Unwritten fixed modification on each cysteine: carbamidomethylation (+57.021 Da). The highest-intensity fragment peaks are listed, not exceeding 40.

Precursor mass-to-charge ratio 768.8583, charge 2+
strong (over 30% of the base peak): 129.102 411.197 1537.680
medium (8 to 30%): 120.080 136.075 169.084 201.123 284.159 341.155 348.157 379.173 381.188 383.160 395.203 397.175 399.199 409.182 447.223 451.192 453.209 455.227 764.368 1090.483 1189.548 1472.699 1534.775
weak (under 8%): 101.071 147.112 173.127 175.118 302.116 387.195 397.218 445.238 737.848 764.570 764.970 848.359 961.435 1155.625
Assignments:
| m/z | ion |
|---|---|
| 147.112 | y1 +K |
| 848.359 | y7 |
| 961.435 | y8 +L |
| 1090.483 | y9 +E |
| 1189.548 | y10 +V |
| 348.157 | b2 +M(ox)K(lac) |
| 447.223 | b3 +V |
| 129.102 | y1-18 |
| 284.159 | b2-64 |
| 120.080 | F immonium |
| 136.075 | Y immonium |
Sequence: M(ox)K(lac)VELCSFSGYK (low)
Measured neutral mass: 1535.702 Da

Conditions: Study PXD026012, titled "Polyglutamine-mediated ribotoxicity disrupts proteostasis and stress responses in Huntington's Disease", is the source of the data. The study covers Homo sapiens and Mus musculus. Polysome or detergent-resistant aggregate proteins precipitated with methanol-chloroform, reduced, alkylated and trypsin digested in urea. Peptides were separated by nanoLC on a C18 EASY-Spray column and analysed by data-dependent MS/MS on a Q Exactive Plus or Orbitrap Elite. Conditions of this sample: method: HCD, Orbitrap MS/MS peak list (MaxQuant). Cleavage enzyme: trypsin. Fragments with a clear isotope pattern were recalculated as singly charged ions.